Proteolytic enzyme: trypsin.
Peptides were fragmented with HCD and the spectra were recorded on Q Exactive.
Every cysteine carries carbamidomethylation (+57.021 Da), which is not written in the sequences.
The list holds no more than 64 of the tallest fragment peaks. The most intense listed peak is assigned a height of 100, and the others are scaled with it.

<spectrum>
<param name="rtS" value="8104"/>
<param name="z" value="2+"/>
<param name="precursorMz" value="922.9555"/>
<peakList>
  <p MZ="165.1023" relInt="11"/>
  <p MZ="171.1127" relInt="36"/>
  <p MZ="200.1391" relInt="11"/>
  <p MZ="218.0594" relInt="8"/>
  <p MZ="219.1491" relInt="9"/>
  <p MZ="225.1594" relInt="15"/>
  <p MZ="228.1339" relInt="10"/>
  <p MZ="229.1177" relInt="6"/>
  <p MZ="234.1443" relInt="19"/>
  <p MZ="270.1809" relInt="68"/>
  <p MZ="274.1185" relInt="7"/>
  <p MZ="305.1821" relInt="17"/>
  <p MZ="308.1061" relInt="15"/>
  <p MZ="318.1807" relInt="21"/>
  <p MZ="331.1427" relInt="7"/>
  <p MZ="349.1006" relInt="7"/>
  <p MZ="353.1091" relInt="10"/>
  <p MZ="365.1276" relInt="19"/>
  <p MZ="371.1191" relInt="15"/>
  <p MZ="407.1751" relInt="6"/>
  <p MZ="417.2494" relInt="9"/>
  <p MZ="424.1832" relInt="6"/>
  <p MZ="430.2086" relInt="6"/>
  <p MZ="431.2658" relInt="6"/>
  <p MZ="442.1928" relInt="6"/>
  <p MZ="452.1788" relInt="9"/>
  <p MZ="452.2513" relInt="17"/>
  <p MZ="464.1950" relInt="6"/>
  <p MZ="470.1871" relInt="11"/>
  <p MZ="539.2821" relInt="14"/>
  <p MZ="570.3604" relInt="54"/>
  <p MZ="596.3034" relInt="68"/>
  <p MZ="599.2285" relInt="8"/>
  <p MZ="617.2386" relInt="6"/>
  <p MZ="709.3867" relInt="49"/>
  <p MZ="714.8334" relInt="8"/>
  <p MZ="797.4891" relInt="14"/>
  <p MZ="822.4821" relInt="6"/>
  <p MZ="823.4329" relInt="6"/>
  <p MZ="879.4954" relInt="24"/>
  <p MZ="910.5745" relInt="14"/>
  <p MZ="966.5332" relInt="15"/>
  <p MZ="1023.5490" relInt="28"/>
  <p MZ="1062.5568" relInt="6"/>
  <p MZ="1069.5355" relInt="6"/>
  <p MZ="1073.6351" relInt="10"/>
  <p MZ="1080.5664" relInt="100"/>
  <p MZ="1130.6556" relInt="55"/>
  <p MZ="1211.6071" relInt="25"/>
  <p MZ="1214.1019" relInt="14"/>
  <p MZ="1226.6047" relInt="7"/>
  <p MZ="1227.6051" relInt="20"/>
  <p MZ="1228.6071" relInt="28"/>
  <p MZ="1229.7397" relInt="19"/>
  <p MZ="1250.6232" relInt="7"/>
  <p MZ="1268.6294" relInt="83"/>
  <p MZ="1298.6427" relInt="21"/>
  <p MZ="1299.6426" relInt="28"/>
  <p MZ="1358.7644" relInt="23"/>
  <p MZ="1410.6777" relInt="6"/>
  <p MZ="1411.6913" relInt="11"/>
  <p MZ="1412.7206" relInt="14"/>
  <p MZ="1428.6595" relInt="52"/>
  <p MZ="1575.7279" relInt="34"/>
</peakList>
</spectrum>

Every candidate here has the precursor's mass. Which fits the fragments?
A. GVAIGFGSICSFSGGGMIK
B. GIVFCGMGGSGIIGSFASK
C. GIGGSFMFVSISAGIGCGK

GIVFCGMGGSGIIGSFASK, candidate B. Matched b and y ions by option: 1 for A, 18 for B and 2 for C.

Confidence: almost certain
Labelled peaks: [(171.1127, "b2"), (218.0594, "CG internal"), (234.1443, "y2"), (270.1809, "b3"), (305.1821, "y3"), (308.1061, "FC internal"), (349.1006, "CGM internal"), (365.1276, "FCG internal"), (407.1751, "VFC internal"), (417.2494, "b4"), (452.2513, "y4"), (464.1950, "VFCG internal"), (539.2821, "y5"), (596.3034, "y6"), (709.3867, "y7"), (714.8334, "y15^2+"), (879.4954, "y9"), (966.5332, "y10"), (1023.5490, "y11"), (1062.5568, "y12-H2O"), (1080.5664, "y12"), (1211.6071, "y13"), (1250.6232, "y14-H2O"), (1268.6294, "y14"), (1428.6595, "y15"), (1575.7279, "y16")]
Apparently also in the isolation window: EDGSVEVGYINIPNLVK [z=2] - y5 570.3604, b6 617.2386, y7 797.4891, y8 910.5745, y9 1073.6351, y10 1130.6556, y12 1358.7644